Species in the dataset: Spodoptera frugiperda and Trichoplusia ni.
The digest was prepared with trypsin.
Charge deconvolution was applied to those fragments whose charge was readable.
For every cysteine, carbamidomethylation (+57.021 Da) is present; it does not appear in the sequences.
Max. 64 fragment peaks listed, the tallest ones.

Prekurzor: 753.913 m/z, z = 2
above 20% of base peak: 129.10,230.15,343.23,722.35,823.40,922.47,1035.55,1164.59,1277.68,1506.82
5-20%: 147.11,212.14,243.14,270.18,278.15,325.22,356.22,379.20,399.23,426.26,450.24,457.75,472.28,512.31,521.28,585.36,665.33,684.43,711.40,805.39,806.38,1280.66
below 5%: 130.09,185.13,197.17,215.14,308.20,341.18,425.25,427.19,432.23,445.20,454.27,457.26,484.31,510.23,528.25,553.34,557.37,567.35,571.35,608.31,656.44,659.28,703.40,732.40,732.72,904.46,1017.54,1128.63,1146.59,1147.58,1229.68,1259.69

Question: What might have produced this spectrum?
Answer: TKLELVTGGSAATMK (confidence 0.99)

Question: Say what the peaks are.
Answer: 823.40 -> y9 | 1277.68 -> y13 | 922.47 -> y10 | 1164.59 -> y12 | 1035.55 -> y11 | 129.10 -> y1-H2O | 722.35 -> y8 | 230.15 -> b2 | 1506.82 -> p | 343.23 -> b3 | 472.28 -> b4 | 325.22 -> b3-H2O | 684.43 -> b6 | 379.20 -> y3 | 585.36 -> b5 | 356.22 -> int(LEL) | 278.15 -> y2 | 450.24 -> y4 | 243.14 -> int(LE) | 521.28 -> y5 | 212.14 -> b2-H2O | 665.33 -> y7 | 806.38 -> y9-NH3 | 805.39 -> y9-H2O | 147.11 -> y1 | 608.31 -> y6 | 557.37 -> a5 | 454.27 -> b4-H2O | 1017.54 -> y11-H2O | 703.40 -> y14 2+ | 215.14 -> int(LE-CO) | 484.31 -> int(KLEL) | 1146.59 -> y12-H2O | 904.46 -> y10-H2O | 1229.68 -> b13 | 567.35 -> b5-H2O | 656.44 -> a6 | 130.09 -> y1-NH3 | 432.23 -> y4-H2O | 1128.63 -> b12

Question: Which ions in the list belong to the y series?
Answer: y1, y2, y3, y4, y5, y6, y7, y8, y9, y10, y11, y12, y13 and y14.